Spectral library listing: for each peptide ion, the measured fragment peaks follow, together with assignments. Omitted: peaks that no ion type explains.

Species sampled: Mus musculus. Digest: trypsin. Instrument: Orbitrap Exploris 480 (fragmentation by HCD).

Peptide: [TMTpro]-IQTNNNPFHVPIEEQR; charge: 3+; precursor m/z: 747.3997
101.072	15	imm Q
110.072	476	imm H
112.088	15	imm R-NH3
120.081	24	imm F
158.093	30	y1-NH3
175.120	130	y1
183.150	42	internal PI-CO
209.140	103	internal HV-CO
211.145	25	internal PI
216.098	20	internal TN
229.094	28	internal NN
237.135	65	internal HV
285.135	23	internal FH
286.152	39	y2-NH3
303.178	206	y2
305.215	69	whole tag
340.187	45	internal PIE
382.188	84	internal PFH
390.304	62	a1
414.211	14	y3-H2O
418.299	210	b1
432.221	83	y3
469.230	43	internal PIEE
481.257	28	internal PFHV
546.359	200	b2
561.265	32	y4
597.290	31	internal PIEEQ
619.412	18	a3
629.398	24	b3-H2O
647.407	93	b3
674.349	31	y5
685.864	30	b9^2+
733.454	15	a4
753.391	22	y6-H2O
754.375	87	y6-NH3
761.451	79	b4
771.402	999	y6
853.442	16	y7-NH3
858.468	14	b5-NH3
870.471	250	y7
875.494	102	b5
961.542	31	a6
972.511	93	b6-NH3
989.538	247	b6
1007.530	260	y8
1154.599	68	y9
1205.666	34	a8
1216.635	44	b8-NH3
1233.659	74	b8
1251.652	147	y10
1365.693	16	y11
Chance of being right: 0.99